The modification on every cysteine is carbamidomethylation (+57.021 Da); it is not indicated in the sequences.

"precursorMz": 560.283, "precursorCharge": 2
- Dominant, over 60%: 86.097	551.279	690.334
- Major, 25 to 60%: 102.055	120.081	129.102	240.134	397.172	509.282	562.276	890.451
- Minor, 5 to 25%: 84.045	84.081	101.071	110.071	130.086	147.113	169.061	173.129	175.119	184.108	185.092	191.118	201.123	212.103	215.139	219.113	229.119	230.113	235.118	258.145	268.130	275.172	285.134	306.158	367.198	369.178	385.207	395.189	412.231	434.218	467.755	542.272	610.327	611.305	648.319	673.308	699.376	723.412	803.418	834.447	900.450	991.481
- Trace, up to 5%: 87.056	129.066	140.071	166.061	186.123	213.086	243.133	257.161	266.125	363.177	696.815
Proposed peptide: QTSIQQQMR
Reliability: 99%
Modified residues: none
Elemental formula: C44H78N16O16S
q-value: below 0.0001
Source protein: Karst (NEZAVI_LOCUS11437, A0A9P0MU59)
Taxon: Nezara viridula
Residues whose order the peaks leave open: Q1-T2
Peak assignments: {"imm. Q-NH3": 84.05, "imm. L/I": 86.10, "a1+": 101.07, "int(SI-CO)": 173.13, "y1+": 175.12, "int(SI)": 201.12, "b2-H2O+": 212.10, "b2-NH3+": 213.09, "b2+": 230.11, "y2+": 306.16, "y3+": 434.22, "precursor-H2O++": 551.28, "y4+": 562.28, "y5-NH3+": 673.31, "y5+": 690.33, "y6+": 803.42, "y7+": 890.45}

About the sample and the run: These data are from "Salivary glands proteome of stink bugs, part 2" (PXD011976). The sample under study is from Nezara viridula. Salivary glands from four mature females dissected, crushed and sonicated in extraction buffer; reduced, alkylated, cleaned up with a 2D Clean-Up Kit, digested in solution with trypsin; LC-MS/MS on Q Exactive Plus, positive ion mode. Experimental condition: material: salivary glands; sex and stage: mature female; extract: soluble protein extract, trypsin digest. The digesting enzyme was trypsin. Note that the instrument was Q Exactive Plus.